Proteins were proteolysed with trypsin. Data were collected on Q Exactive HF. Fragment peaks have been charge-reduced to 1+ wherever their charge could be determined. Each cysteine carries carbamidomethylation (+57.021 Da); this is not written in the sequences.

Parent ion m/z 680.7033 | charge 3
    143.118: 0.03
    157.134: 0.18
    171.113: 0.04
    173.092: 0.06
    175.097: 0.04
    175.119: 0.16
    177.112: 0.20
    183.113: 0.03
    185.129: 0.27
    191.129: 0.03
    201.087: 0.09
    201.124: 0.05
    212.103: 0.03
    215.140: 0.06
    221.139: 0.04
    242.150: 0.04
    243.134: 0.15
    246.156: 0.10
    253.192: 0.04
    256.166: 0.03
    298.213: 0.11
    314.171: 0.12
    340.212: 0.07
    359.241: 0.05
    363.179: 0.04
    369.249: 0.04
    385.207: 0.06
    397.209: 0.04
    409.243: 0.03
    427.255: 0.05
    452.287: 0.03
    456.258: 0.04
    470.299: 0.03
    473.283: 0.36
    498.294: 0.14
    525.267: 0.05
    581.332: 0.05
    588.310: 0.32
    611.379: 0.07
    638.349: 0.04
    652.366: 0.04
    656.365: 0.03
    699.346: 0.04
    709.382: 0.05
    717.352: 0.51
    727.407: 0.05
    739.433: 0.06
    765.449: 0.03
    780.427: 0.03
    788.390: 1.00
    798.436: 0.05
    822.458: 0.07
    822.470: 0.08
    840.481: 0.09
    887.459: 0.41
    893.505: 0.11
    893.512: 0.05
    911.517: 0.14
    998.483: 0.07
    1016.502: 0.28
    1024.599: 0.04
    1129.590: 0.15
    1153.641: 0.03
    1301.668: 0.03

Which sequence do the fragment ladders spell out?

The precursor sits at m/z 680.7033 with charge 3+, so the neutral mass is 2039.088 Da.

For the y series, read from the C-terminus and start from water plus a proton (19.018):
y1 175.119: +156.101 = R
y2 246.156: +71.037 = A
y3 359.241: +113.085 = L/I
y4 473.283: +114.042 = N
y5 588.310: +115.027 = D
y6 717.352: +129.042 = E
y7 788.390: +71.038 = A
y8 887.459: +99.069 = V
y9 1016.502: +129.043 = E
y10 1129.590: +113.088 = L/I
y12 1301.668: +172.078 = perhaps A + T (order unknown)
Delta mass, final y ion to intact peptide (MH+): 738.43 = a gap of unknown composition

b ladder (N-terminus first), start = proton (1.007):
b2 185.129: +184.122 = perhaps A + L/I (order unknown)
b3 298.213: +113.084 = L/I
b4 369.249: +71.036 = A
b5 498.294: +129.045 = E
b6 611.379: +113.085 = L/I
b7 739.433: +128.054 = Q
b8 840.481: +101.048 = T
b9 911.517: +71.036 = A
b10 1024.599: +113.082 = L/I
b11 1153.641: +129.042 = E

That gives <184.122>LAELQTALEVAEDNLAR; these steps do not settle the rest. Read L as L or I.

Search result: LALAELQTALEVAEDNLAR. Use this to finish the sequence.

LA weighs 184.121, for the gap of 184.122.
Whole peptide: calculated 2039.090 Da, measured 2039.088.

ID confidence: secure
Peak annotations: internal-VA-CO at 143.118; a2 at 157.134; internal-VA at 171.113; internal-TA at 173.092; y1 at 175.119; b2 at 185.129; internal-AE at 201.087; internal-EL-CO at 215.140; internal-LQ at 242.150; internal-EL at 243.134; y2 at 246.156; internal-ALA at 256.166; b3 at 298.213; internal-LAE at 314.171; y3 at 359.241; b4 at 369.249; internal-ALAE at 385.207; internal-LAEL at 427.255; y4-NH3 at 456.258; a5 at 470.299; y4 at 473.283; b5 at 498.294; y5 at 588.310; b6 at 611.379; y6-H2O at 699.346; y6 at 717.352; b7 at 739.433; y7 at 788.390; b8-H2O at 822.470; b8 at 840.481; y8 at 887.459; b9-H2O at 893.512; b9 at 911.517; y9-H2O at 998.483; y9 at 1016.502; b10 at 1024.599; y10 at 1129.590; b11 at 1153.641; y12 at 1301.668